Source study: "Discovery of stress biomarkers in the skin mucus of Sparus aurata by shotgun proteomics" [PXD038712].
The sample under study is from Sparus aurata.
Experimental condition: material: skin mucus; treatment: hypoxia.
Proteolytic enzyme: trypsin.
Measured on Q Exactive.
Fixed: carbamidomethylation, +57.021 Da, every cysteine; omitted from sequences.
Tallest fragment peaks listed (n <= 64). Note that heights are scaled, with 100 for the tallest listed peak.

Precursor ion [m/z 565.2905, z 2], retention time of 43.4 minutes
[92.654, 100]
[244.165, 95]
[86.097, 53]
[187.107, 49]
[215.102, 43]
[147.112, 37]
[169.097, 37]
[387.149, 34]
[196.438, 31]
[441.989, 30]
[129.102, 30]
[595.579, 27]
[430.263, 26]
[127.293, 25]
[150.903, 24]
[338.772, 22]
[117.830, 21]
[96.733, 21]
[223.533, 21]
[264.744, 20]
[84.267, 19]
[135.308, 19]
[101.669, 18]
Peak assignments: 147.112: y_1, 244.165: y_2, 430.263: y_4, 215.102: b_2, 387.149: b_4, 129.102: y_1-H2O, 187.107: a_2
Rank 1: VDGDVDVSVPK
Reliability: 0.99
Modifications: none
Molecular formula: C48H80N12O19
Theoretical neutral mass: 1128.5663 Da
Mass error: +0.2 ppm
Backbone bonds with an ion: 5 of 10
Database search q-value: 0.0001
Organism: Sparus aurata